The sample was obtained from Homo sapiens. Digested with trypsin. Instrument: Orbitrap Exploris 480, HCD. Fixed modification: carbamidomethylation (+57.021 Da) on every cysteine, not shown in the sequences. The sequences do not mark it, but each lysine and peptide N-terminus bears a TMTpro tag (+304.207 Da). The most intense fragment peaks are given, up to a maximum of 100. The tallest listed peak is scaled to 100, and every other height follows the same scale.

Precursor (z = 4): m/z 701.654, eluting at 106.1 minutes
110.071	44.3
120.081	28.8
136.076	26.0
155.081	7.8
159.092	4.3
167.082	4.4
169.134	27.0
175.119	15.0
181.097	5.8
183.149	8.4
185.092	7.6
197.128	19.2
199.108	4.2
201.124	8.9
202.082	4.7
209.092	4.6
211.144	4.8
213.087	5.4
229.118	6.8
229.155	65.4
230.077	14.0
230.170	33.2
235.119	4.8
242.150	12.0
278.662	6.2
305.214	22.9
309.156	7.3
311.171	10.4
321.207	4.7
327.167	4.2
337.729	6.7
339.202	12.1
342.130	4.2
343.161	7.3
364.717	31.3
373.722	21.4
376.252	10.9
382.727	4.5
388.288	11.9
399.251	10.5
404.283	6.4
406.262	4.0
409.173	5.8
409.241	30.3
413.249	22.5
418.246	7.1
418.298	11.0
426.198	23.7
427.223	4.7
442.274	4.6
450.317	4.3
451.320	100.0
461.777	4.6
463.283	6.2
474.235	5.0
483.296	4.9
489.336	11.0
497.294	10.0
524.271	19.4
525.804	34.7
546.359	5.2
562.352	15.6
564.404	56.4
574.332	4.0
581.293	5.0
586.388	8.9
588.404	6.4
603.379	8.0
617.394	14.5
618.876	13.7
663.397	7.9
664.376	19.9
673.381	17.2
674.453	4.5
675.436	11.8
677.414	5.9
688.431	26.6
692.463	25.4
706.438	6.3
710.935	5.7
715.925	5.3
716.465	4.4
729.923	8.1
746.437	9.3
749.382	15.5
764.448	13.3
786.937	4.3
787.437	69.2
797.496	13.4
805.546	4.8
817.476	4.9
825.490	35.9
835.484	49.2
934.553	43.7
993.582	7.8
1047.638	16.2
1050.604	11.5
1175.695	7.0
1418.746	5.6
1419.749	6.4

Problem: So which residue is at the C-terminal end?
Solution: Lysine (K)

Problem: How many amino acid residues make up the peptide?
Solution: Number of residues: 21.

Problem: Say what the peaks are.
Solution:
451.32: y1 +K
564.40: y2 +L
692.46: y3 +Q
805.55: y4 +L
418.30: b1 +L
489.34: b2 +A
617.39: b3 +Q
688.43: b4 +A
825.49: b5 +H
413.25: b5(2+)
461.78: b6(2+) +P
993.58: b7 +A
497.29: b7(2+)
1050.60: b8 +G
525.80: b8(2+)
574.33: b9(2+) +P
673.38: b11(2+) +PT
729.92: b12(2+) +L
787.44: b13(2+) +D
674.45: y3-H2O
675.44: y3-NH3
664.38: b11-H2O(2+)
797.50: a5
311.17: internal PVN
343.16: internal NDL
426.20: internal DPVN
524.27: internal PPTLD
110.07: imm H
305.21: intact tag

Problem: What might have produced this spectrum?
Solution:
1. LAQAHPAGPPTLDPVNDLQLK 99%

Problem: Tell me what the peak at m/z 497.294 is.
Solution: You are looking at b7(2+) at m/z 497.294, which corresponds to the first 7 residues (LAQAHPA), charge 2+.

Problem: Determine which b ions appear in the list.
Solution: b1, b2, b3, b4, b5, b6, b7, b8, b9, b11, b12 and b13.

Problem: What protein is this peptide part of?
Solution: Superkiller complex protein 2 (SKIC2, Q15477), residues 971 to 991.